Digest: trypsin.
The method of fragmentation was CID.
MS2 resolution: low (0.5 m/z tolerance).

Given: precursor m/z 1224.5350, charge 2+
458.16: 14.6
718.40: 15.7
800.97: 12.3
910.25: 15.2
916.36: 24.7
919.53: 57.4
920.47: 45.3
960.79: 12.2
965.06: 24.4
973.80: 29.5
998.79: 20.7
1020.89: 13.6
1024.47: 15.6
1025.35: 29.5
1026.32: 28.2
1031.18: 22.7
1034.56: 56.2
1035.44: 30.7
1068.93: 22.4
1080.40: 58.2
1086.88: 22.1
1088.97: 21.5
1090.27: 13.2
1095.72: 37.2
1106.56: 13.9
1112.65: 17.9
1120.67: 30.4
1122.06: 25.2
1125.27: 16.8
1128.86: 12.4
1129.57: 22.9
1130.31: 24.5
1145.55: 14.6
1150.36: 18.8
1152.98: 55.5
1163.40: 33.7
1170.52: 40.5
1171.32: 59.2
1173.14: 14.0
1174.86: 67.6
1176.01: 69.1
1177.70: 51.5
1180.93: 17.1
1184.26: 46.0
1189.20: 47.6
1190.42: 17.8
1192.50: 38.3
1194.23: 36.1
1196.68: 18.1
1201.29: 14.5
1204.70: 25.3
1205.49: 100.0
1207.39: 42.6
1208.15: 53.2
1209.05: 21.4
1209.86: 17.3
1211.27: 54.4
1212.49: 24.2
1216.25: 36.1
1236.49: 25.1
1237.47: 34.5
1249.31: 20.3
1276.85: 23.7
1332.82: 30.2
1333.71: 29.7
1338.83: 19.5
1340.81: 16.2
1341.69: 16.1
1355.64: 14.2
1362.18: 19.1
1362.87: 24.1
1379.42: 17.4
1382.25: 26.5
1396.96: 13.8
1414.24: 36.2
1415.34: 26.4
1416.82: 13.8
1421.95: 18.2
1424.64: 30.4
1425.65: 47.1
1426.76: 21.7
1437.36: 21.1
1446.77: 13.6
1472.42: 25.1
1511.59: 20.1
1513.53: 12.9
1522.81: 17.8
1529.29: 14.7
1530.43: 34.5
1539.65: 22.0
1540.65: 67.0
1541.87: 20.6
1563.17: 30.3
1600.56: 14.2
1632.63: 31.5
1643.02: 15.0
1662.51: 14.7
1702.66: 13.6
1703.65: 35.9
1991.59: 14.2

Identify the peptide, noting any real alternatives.
SGDQDDKYDSTSDDSNFLSVPR - good

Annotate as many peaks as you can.
458.16 = y4; 718.40 = y6; 919.53 = y8; 973.80 = y17^2; 1024.47 = b9; 1031.18 = y18^2; 1034.56 = y9; 1035.44 = y9 M+1; 1152.98 = y20^2; 1236.49 = y11; 1424.64 = y13; 1511.59 = b14-H2O; 1539.65 = y14; 1702.66 = y15